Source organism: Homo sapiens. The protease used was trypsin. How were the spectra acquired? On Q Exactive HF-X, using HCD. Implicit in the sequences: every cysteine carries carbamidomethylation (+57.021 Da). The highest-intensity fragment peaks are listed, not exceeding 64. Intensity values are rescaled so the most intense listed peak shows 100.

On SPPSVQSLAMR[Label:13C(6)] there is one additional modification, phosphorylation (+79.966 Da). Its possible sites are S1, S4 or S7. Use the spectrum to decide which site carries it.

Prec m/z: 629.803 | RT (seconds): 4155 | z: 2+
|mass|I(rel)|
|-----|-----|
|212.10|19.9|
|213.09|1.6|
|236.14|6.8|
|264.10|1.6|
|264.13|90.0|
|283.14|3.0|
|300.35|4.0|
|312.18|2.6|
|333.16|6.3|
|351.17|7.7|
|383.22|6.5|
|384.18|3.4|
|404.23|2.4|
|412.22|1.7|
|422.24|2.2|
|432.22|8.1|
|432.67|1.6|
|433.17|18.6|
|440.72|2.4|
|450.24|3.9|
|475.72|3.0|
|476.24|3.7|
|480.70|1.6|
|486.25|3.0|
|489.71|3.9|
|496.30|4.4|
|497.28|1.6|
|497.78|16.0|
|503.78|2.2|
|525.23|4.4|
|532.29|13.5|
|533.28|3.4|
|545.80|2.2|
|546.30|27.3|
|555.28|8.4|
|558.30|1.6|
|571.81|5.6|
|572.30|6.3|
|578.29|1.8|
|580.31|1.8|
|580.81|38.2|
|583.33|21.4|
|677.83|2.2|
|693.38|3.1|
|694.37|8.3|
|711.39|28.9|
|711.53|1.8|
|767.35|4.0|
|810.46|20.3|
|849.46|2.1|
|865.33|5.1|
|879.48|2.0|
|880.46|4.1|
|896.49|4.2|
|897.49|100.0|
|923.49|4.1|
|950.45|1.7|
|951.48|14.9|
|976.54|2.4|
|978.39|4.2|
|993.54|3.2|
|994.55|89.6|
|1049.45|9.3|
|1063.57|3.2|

What is seen for y10^2+ at 546.30, y8 at 897.49 and y9 at 994.55 fits S1 and does not fit S4. With the modification on S1 there is a fit to y6 at 711.39, y8 at 897.49 and y9 at 994.55; with it on S7 there is not. The location is S1: S[Phospho]PPSVQSLAMR[Label:13C(6)].

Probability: 0.99
Assigned peaks:
m/z 264.13: b3-H3PO4
m/z 312.18: y2
m/z 351.17: b4-H3PO4
m/z 383.22: y3
m/z 412.22: int PSVQ
m/z 450.24: b5-H3PO4
m/z 496.30: y4
m/z 497.78: y9^2+
m/z 546.30: y10^2+
m/z 578.29: b6-H3PO4
m/z 580.81: prec-H3PO4^2+
m/z 583.33: y5
m/z 693.38: y6-H2O
m/z 694.37: y6-NH3
m/z 711.39: y6
m/z 810.46: y7
m/z 879.48: y8-H2O
m/z 897.49: y8
m/z 976.54: y9-H2O
m/z 994.55: y9